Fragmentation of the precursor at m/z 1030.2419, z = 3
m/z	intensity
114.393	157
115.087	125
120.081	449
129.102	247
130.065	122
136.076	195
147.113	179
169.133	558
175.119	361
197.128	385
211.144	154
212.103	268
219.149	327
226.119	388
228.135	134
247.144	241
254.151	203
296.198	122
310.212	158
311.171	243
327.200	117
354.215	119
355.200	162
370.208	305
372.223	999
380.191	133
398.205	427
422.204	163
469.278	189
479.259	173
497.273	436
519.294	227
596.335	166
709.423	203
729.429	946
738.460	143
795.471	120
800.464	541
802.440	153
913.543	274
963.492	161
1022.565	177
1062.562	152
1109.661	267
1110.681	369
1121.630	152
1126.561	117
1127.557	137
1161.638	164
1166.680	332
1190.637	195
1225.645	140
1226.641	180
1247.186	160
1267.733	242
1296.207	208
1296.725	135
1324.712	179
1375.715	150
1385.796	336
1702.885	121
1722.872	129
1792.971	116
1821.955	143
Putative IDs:
1. SGGPVVVLVQ[+0.9840]LEREEEVTGPVIAPLFPQK	90%
Mods: deamidation on Q10
Calculated mass: 3087.6856 Da
Error: +5.9 ppm
Matched intensity: 67%
Bonds covered: 14 of 28
From protein: U5 small nuclear ribonucleoprotein 200 kDa helicase (SNRNP200, O75643)
Measured neutral mass: 3087.704 Da
Marked peaks: 120.081 (imm F); 129.102 (y1-H2O); 147.113 (y1); 169.133 (internal PV-CO); 197.128 (internal PV); 211.144 (internal PL); 212.103 (internal GGP); 226.119 (internal PQ); 254.151 (internal GPV); 296.198 (internal PVV); 310.212 (internal PVI); 311.171 (internal GGPV); 354.215 (y3-H2O); 355.200 (y3-NH3); 370.208 (a5); 372.223 (y3); 380.191 (b5-H2O); 398.205 (b5); 469.278 (a6); 479.259 (b6-H2O); 497.273 (b6); 519.294 (y4); 596.335 (b7); 709.423 (b8); 729.429 (y6); 800.464 (y7); 913.543 (y8); 1109.661 (y10); 1161.638 (b12-H2O); 1166.680 (y11); 1190.637 (y21(2+)); 1247.186 (y22(2+)); 1267.733 (y12); 1296.725 (y23(2+)); 1722.872 (b16); 1821.955 (b17)

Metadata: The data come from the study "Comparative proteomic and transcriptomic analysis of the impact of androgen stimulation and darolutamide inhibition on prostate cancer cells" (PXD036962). Taxon: Homo sapiens. Experimental condition: strain: VCaP; material: prostate cancer cell line. Enzyme: trypsin. Acquired on Q Exactive Plus with HCD.